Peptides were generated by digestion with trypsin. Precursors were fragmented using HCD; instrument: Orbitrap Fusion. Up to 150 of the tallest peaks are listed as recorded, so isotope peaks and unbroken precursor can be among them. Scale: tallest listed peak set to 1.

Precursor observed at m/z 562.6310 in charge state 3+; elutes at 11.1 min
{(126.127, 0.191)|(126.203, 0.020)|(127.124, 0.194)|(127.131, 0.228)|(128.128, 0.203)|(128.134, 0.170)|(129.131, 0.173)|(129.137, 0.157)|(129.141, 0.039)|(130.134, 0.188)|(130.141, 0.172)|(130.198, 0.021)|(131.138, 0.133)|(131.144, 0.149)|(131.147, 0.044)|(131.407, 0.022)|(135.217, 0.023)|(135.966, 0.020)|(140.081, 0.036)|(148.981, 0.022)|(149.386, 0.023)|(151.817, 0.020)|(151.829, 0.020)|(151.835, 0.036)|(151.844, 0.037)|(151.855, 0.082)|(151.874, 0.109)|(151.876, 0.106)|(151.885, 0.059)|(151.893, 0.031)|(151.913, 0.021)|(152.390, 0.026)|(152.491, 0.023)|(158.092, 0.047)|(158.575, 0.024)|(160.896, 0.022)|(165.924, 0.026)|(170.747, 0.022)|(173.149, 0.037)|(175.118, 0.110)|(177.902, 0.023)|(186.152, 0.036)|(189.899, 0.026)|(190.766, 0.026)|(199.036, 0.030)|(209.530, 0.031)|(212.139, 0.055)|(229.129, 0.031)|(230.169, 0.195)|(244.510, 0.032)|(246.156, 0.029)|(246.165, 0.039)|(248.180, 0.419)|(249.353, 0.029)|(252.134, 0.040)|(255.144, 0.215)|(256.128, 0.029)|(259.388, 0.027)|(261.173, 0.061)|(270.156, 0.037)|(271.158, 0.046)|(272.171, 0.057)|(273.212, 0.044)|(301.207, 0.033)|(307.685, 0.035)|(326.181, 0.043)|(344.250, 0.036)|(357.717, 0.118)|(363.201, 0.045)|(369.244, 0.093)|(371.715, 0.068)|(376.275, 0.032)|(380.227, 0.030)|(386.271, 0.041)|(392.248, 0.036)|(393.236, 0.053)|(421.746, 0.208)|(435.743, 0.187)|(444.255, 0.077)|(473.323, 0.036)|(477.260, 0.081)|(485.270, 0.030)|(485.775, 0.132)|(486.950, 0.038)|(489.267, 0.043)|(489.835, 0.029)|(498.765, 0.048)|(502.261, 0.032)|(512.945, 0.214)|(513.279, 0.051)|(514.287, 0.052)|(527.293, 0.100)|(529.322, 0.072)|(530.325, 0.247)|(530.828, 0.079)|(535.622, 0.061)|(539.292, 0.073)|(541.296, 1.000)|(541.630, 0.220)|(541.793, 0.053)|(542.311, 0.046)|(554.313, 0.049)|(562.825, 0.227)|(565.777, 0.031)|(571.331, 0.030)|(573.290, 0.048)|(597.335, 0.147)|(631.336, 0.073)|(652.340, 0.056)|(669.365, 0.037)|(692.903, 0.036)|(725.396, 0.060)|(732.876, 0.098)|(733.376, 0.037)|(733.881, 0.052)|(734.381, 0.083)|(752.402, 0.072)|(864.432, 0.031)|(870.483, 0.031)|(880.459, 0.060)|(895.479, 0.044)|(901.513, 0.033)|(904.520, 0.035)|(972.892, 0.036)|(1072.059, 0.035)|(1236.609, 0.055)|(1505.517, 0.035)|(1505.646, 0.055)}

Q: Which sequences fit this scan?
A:
#1 [TMT6plex]-RPMQQM[Oxidation]QPTAPR	near certain

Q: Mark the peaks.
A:
| m/z | ion |
|---|---|
| 126.127 | reporter |
| 127.124 | reporter |
| 127.131 | reporter |
| 128.128 | reporter |
| 128.134 | reporter |
| 129.131 | reporter |
| 129.137 | reporter |
| 129.141 | reporter |
| 130.134 | reporter |
| 130.141 | reporter |
| 131.138 | reporter |
| 131.144 | reporter |
| 131.147 | reporter |
| 158.092 | y1-NH3 |
| 175.118 | y1 |
| 230.169 | tag ion |
| 255.144 | y2-NH3 |
| 271.158 | y5^2 |
| 272.171 | y2 |
| 307.685 | b3^2 |
| 326.181 | y3-NH3 |
| 363.201 | b4-NH3^2 |
| 371.715 | b4^2 |
| 386.271 | b1 |
| 435.743 | b5^2 |
| 444.255 | y4 |
| 541.296 | parent-CH4SO^3 |
| 541.630 | parent-CH4SO^3+i |
| 573.290 | b7^2 |
| 597.335 | b3-NH3 |
| 652.340 | y6-NH3 |
| 669.365 | y6 |
| 725.396 | b4-NH3 |
| 752.402 | y7-CH4SO |
| 870.483 | b5 |
| 880.459 | y8-CH4SO |
| 1236.609 | y11-CH4SO |